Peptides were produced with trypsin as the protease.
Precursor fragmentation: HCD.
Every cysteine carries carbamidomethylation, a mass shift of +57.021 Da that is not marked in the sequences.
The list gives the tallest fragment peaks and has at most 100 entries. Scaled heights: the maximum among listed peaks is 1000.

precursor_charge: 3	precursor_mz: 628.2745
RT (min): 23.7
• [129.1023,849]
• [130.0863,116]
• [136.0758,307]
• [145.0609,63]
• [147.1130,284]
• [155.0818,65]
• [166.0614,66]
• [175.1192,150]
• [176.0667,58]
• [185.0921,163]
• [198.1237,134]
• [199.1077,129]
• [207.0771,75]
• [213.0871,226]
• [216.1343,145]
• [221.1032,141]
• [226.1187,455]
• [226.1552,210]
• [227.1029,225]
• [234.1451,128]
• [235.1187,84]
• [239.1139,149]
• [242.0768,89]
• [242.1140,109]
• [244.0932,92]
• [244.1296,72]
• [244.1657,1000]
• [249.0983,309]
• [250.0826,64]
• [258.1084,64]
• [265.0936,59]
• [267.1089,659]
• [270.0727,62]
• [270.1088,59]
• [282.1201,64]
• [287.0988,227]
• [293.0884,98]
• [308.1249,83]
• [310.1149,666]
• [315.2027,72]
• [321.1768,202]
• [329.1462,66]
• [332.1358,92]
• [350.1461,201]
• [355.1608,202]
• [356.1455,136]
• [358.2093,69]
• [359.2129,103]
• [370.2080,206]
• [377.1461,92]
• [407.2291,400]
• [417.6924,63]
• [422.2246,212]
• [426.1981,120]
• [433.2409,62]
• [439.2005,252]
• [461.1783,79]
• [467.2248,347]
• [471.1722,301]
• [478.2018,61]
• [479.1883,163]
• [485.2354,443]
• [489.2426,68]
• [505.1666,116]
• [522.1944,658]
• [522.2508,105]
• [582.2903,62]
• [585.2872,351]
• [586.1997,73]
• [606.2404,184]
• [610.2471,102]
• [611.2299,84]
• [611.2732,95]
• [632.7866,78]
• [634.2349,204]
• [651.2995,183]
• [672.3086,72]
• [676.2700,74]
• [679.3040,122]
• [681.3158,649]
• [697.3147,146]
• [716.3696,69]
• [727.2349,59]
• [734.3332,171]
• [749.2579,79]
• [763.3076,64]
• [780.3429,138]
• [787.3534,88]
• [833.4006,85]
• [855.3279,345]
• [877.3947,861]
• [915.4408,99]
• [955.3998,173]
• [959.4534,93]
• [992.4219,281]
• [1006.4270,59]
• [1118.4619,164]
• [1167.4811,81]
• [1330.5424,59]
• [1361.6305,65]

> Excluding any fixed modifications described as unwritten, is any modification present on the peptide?
Yes, specifically carbamylation on the N-terminus.

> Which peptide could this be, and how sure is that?
(+43.01)-EHPDPGSKDPEEDYPK
Probability correct: 0.99

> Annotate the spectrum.
ion	m/z
y1-H2O	129.10
y1-NH3	130.09
Imm-Y	136.08
a1	145.06
y1	147.11
y2-H2O	226.16
internal PGS	242.11
y2	244.17
internal DPG	270.11
a2	282.12
b2	310.11
internal HPD	350.15
internal PEE	356.15
internal PGSK	370.21
y3	407.23
y7++	439.20
internal DPEE	471.17
internal PGSKD	485.24
b4	522.19
y4	522.25
internal PDPGSK	582.29
y11++	632.79
internal PEEDY	634.23
y5	651.30
y12-H2O++	672.31
b6	676.27
y12++	681.32
b7	763.31
y6	780.34
y14++	787.35
y7	877.39
y8	992.42
b9	1006.43
y12	1361.63